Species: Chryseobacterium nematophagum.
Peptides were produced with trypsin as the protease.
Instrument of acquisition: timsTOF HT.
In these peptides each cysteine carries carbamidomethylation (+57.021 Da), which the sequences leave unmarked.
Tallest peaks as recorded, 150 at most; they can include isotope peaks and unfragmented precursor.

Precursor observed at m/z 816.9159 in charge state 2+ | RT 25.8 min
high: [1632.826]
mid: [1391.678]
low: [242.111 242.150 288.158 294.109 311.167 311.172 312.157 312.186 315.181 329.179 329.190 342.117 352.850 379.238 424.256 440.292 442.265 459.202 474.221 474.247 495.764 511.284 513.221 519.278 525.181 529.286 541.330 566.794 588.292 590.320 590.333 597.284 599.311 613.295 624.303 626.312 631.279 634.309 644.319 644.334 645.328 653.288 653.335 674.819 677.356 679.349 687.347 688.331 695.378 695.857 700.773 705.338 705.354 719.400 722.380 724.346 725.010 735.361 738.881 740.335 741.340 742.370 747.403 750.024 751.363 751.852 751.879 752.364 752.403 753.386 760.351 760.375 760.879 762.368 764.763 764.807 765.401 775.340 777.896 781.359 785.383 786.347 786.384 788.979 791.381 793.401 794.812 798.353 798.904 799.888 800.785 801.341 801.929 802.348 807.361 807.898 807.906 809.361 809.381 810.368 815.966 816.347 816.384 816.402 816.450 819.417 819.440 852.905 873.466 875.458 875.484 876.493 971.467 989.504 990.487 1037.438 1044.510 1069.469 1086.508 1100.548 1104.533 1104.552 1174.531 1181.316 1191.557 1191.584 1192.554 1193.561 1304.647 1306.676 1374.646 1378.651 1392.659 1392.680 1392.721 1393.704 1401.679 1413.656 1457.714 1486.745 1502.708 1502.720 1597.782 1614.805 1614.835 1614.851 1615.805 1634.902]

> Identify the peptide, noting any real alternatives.
IQSISDNGLDAESKR, 0.99

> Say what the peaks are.
242.150 (b2), 288.158 (internal SIS), 311.172 (b3-H2O), 312.157 (b3-NH3), 329.179 (b3), 424.256 (b4-H2O), 442.265 (b4), 511.284 (b5-H2O), 590.320 (y5), 626.312 (b6-H2O), 644.319 (b6), 687.347 (y6-H2O), 688.331 (y6-NH3), 705.354 (y6), 751.363 (y14-H2O++), 751.852 (y14-NH3++), 760.375 (y14++), 760.879 (y14++ iso1), 798.353 (b8-NH3), 807.906 (prec-H2O++), 875.458 (y8), 989.504 (y9), 1086.508 (y10-H2O), 1104.533 (y10), 1174.531 (y11-NH3), 1191.557 (y11), 1192.554 (y11 iso1), 1304.647 (y12), 1374.646 (y13-NH3), 1391.678 (y13), 1392.680 (y13 iso1), 1502.708 (y14-NH3), 1632.826 (prec)

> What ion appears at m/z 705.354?
The signal at m/z 705.354 is annotated y6: the last 6 residues (DAESKR), charge 1+.

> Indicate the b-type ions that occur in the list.
b2, b3, b4 and b6.